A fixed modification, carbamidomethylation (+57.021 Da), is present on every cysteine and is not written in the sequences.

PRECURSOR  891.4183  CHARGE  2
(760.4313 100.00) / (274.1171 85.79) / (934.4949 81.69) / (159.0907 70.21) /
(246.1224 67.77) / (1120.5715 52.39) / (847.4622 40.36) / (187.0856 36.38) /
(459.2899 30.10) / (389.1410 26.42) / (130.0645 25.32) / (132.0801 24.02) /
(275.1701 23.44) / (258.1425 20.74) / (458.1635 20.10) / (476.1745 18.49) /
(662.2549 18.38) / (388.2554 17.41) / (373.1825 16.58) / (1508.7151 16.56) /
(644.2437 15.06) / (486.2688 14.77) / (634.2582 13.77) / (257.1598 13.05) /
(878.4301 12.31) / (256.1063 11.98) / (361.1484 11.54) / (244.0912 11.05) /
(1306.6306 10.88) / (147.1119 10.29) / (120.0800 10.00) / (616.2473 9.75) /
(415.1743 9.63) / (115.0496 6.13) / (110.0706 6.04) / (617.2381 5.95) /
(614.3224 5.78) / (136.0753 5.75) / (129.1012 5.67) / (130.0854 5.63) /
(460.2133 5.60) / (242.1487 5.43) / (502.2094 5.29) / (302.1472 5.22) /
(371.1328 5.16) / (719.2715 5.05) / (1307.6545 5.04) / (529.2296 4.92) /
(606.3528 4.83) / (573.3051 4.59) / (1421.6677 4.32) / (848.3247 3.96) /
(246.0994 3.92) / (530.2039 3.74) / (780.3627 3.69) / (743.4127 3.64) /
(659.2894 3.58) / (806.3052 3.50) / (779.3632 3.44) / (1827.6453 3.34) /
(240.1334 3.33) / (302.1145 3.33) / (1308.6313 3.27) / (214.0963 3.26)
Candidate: SWSDWWSSPGFAIQK - very strong
Modified residues: none | Monoisotopic mass: 1780.8209 Da | Source protein: Lipoprotein lipase (LPL, P06858) | Location: 416-430 | Protein's organism: Homo sapiens | Precursor neutral mass: 1780.822 Da
Peak assignments:
(760.4313 100.00) "y7" / (274.1171 85.79) "b2" / (934.4949 81.69) "y9" / (159.0907 70.21) "immonium W" /
(246.1224 67.77) "a2" / (1120.5715 52.39) "y10" / (847.4622 40.36) "y8" / (187.0856 36.38) "?" /
(459.2899 30.10) "y4" / (389.1410 26.42) "internal WSD" / (130.0645 25.32) "?" / (132.0801 24.02) "?" /
(275.1701 23.44) "y2" / (258.1425 20.74) "y2-NH3" / (458.1635 20.10) "b4-H2O" / (476.1745 18.49) "b4" /
(662.2549 18.38) "b5" / (388.2554 17.41) "y3" / (373.1825 16.58) "internal PGFA" / (1508.7151 16.56) "y13" /
(644.2437 15.06) "b5-H2O" / (486.2688 14.77) "internal PGFAI" / (634.2582 13.77) "a5" / (257.1598 13.05) "y2-H2O" /
(878.4301 12.31) "?" / (256.1063 11.98) "b2-H2O" / (361.1484 11.54) "b3" / (244.0912 11.05) "?" /
(1306.6306 10.88) "?" / (147.1119 10.29) "y1" / (120.0800 10.00) "immonium F" / (616.2473 9.75) "?" /
(415.1743 9.63) "?" / (115.0496 6.13) "?" / (110.0706 6.04) "?" / (617.2381 5.95) "?" /
(614.3224 5.78) "internal PGFAIQ" / (136.0753 5.75) "?" / (129.1012 5.67) "y1-H2O" / (130.0854 5.63) "y1-NH3" /
(460.2133 5.60) "?" / (242.1487 5.43) "internal IQ" / (502.2094 5.29) "?" / (302.1472 5.22) "internal PGF" /
(371.1328 5.16) "internal WSD-H2O" / (719.2715 5.05) "?" / (1307.6545 5.04) "?" / (529.2296 4.92) "?" /
(606.3528 4.83) "y5" / (573.3051 4.59) "?" / (1421.6677 4.32) "y12" / (848.3247 3.96) "b6" /
(246.0994 3.92) "?" / (530.2039 3.74) "?" / (780.3627 3.69) "?" / (743.4127 3.64) "?" /
(659.2894 3.58) "?" / (806.3052 3.50) "?" / (779.3632 3.44) "?" / (1827.6453 3.34) "?" /
(240.1334 3.33) "?" / (302.1145 3.33) "internal DW" / (1308.6313 3.27) "?" / (214.0963 3.26) "?"

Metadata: This one is from Homo sapiens. The fragments were produced by HCD.